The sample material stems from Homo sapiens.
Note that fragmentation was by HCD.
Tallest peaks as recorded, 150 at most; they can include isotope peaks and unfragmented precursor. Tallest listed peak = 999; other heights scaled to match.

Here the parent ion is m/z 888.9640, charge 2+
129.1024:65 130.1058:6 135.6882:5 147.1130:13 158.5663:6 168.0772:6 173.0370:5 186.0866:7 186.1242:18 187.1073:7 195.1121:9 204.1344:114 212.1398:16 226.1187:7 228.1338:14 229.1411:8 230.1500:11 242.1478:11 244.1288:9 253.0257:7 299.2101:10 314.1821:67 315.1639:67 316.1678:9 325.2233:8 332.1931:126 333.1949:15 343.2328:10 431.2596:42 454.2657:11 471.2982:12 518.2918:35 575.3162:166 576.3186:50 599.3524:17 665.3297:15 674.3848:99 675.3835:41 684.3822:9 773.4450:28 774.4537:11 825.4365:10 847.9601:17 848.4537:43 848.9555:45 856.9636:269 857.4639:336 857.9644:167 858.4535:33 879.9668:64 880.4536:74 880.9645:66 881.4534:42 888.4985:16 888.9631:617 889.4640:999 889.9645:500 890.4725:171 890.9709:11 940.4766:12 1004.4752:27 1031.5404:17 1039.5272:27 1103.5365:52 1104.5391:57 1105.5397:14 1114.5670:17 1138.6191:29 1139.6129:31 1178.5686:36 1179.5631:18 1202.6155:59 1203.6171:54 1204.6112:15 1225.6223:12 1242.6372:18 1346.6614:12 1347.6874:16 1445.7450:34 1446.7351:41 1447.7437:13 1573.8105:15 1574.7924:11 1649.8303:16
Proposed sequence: KTLQQM(+15.99)EEVVGSVQGK, 0.99
Modified residues: oxidation on M6
Precursor mass error: +2.6 ppm
Species: Homo sapiens
Peak identities: [(147.1130, "y1"), (204.1344, "y2"), (332.1931, "y3"), (431.2596, "y4"), (518.2918, "y5"), (575.3162, "y6"), (674.3848, "y7"), (773.4450, "y8"), (1031.5404, "y10"), (1178.5686, "y11"), (230.1500, "b2"), (343.2328, "b3"), (471.2982, "b4"), (599.3524, "b5"), (1004.4752, "b8"), (1103.5365, "b9"), (1202.6155, "b10"), (1346.6614, "b12"), (1445.7450, "b13"), (1573.8105, "b14"), (129.1024, "y1-H2O"), (186.1242, "y2-H2O"), (187.1073, "y2-NH3"), (314.1821, "y3-H2O"), (315.1639, "y3-NH3"), (1242.6372, "y12-CH4SO"), (212.1398, "b2-H2O"), (325.2233, "b3-H2O"), (454.2657, "b4-NH3"), (940.4766, "b8-CH4SO"), (1138.6191, "b10-CH4SO"), (665.3297, "b12-NH3++"), (856.9636, "precursor-CH4SO++"), (879.9668, "precursor-H2O++"), (880.4536, "precursor-NH3++"), (888.9631, "precursor++"), (186.0866, "int QG"), (226.1187, "int VGS-H2O"), (228.1338, "int VQ"), (242.1478, "int LQ"), (244.1288, "int VGS"), (130.1058, "y1-H2O iso1"), (316.1678, "y3-NH3 iso1"), (333.1949, "y3 iso1"), (576.3186, "y6 iso1"), (675.3835, "y7 iso1"), (774.4537, "y8 iso1"), (857.4639, "precursor-CH4SO++ iso1"), (857.9644, "precursor-CH4SO++ iso2"), (889.4640, "precursor++ iso1"), (889.9645, "precursor++ iso2"), (890.4725, "precursor++ iso3"), (1104.5391, "b9 iso1"), (1105.5397, "b9 iso2"), (1139.6129, "b10-CH4SO iso1"), (1179.5631, "y11 iso1"), (1203.6171, "b10 iso1"), (1204.6112, "b10 iso2")]